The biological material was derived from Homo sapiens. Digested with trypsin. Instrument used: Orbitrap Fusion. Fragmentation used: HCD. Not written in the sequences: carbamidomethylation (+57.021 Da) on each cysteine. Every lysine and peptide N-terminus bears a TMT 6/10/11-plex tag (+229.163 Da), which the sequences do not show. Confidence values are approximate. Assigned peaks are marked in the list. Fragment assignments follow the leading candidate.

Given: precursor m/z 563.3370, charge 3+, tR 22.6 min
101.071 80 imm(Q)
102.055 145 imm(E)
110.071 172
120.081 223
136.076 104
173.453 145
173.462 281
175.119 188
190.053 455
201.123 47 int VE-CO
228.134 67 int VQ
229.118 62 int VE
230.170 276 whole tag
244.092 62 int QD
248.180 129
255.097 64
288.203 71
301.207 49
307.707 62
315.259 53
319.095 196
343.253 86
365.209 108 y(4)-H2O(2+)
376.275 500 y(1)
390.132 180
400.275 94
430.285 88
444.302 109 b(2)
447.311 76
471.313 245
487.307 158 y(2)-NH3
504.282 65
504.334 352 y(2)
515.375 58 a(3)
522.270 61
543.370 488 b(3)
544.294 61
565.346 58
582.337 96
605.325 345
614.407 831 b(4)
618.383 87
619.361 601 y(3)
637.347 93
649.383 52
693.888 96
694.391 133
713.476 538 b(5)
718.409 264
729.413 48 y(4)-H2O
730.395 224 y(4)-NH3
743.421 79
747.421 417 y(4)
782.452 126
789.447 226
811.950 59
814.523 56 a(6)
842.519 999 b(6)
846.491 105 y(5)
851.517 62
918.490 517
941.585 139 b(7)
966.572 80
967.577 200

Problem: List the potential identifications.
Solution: TIVAVEVQDQK
Conf.: 98%

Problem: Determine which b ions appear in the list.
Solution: b2, b3, b4, b5, b6 and b7.

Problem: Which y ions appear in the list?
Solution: y1, y2, y3, y4 and y5.